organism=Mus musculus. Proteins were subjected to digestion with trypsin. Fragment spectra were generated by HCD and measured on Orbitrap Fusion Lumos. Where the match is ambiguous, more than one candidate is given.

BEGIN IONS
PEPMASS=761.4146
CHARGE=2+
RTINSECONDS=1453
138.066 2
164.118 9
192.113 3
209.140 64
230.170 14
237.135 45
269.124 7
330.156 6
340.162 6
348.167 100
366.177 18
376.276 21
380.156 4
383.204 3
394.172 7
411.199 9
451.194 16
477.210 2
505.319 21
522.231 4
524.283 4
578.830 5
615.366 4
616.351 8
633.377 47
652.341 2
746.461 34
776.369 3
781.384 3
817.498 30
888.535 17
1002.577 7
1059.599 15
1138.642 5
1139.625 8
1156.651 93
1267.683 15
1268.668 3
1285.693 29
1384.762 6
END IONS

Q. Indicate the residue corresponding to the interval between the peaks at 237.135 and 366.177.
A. Measured gap 129.042 versus residue mass 129.043: a match to glutamate (E).

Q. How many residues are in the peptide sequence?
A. 12 residues.

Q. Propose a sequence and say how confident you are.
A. HVEPGNAAIQEK[+229.1629]
Estimated confidence: 99%

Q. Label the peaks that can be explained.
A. 209.14 -> a2, 230.17 -> intact tag, 237.14 -> b2, 269.12 -> int. PGN, 340.16 -> int. PGNA, 348.17 -> b3-H2O, 366.18 -> b3, 376.28 -> y1, 411.20 -> int. PGNAA, 505.32 -> y2, 524.28 -> int. PGNAAI, 578.83 -> y9++, 615.37 -> y3-H2O, 616.35 -> y3-NH3, 633.38 -> y3, 746.46 -> y4, 776.37 -> b8, 817.50 -> y5, 888.54 -> y6, 1002.58 -> y7, 1059.60 -> y8, 1138.64 -> y9-H2O, 1139.63 -> y9-NH3, 1156.65 -> y9, 1267.68 -> y10-H2O, 1268.67 -> y10-NH3, 1285.69 -> y10, 1384.76 -> y11